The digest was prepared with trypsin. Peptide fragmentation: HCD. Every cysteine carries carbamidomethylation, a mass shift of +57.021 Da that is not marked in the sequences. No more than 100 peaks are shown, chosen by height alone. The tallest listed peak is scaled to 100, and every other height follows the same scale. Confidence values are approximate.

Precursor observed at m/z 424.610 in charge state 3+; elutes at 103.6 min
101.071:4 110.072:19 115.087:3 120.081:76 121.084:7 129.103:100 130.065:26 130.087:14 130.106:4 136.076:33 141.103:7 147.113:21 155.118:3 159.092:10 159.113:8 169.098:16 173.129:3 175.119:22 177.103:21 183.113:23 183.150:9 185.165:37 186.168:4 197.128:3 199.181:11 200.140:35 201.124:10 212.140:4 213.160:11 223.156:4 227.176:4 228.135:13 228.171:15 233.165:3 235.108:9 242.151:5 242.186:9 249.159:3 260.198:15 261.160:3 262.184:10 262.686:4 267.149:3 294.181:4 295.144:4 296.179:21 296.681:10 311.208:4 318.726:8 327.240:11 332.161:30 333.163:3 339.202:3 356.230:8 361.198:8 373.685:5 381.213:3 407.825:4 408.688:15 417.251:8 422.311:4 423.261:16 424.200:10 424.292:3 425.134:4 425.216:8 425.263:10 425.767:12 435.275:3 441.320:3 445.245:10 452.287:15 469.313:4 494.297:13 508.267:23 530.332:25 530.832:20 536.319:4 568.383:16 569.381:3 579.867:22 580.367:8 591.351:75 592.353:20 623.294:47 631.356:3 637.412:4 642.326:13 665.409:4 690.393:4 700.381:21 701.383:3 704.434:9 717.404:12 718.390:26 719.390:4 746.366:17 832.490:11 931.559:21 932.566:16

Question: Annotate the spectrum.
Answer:
147.11  y1
260.20  y2
494.30  y4
591.35  y5
296.18  y5(2+)
704.43  y6
832.49  y7
931.56  y8
530.33  y9(2+)
579.87  y10(2+)
213.16  b2
568.38  b5
129.10  y1-H2O
130.09  y1-NH3
242.19  y2-H2O
422.31  b4-H2O
185.17  a2
327.24  int VKV
332.16  int PAY
339.20  int QLP
356.23  int KVQ
445.25  int LPAY
469.31  int KVQL
101.07  imm(Q)
136.08  imm(Y)
130.11  y1-H2O iso1
186.17  a2 iso1
296.68  y5(2+) iso1
333.16  int PAY iso1
530.83  y9(2+) iso1
569.38  b5 iso1
580.37  y10(2+) iso1
592.35  y5 iso1
932.57  y8 iso1

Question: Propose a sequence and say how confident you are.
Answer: IVKVQLPAYLK (very high, 99%)

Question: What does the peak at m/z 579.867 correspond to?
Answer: m/z 579.867 = y10(2+); the last 10 residues (VKVQLPAYLK), charge 2+.

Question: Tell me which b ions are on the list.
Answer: b2 and b5.